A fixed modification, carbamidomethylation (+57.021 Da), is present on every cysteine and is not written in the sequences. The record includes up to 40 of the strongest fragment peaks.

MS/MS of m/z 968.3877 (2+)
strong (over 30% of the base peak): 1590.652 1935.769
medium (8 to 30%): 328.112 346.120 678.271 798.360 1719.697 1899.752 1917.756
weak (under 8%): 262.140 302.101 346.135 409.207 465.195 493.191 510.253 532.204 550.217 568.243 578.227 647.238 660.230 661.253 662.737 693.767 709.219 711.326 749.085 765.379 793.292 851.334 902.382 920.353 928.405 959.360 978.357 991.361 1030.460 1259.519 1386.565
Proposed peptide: DTEFGQDDTESNSTFDK
Reliability: confident
Modified residues: none
Monoisotopic mass: 1934.7654 Da
Intensity explained: 76%
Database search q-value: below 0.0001
From protein: Ferric/cupric reductase transmembrane component 7 (FRE7, Q12333)
Observed mass: 1934.761 Da
Residues the ladder does not order: D1-T2, D8-E10, N12-S13, D16-K17
Fragment assignments: y2 at 262.140; y3 at 409.207; y4 at 510.253; y6 at 711.326; y7 at 798.360; y12 at 1386.565; y14 at 1590.652; y15 at 1719.697; b3 at 346.120; b4 at 493.191; b5 at 550.217; b6 at 678.271; b7 at 793.292; y15-H2O 2+ at 851.334; b3-H2O at 328.112; b5-H2O at 532.204; b6-NH3 at 661.253; b9-H2O at 991.361; a4 at 465.195; precursor at 1935.769

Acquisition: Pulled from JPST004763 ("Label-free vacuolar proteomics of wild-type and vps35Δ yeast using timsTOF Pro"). The analysed material came from Saccharomyces cerevisiae. The sample: strain: BY4741; material: isolated vacuoles; genotype: vps35 deletion; time: stationary phase. Protein cleavage by trypsin. Note that the instrument was timsTOF Pro.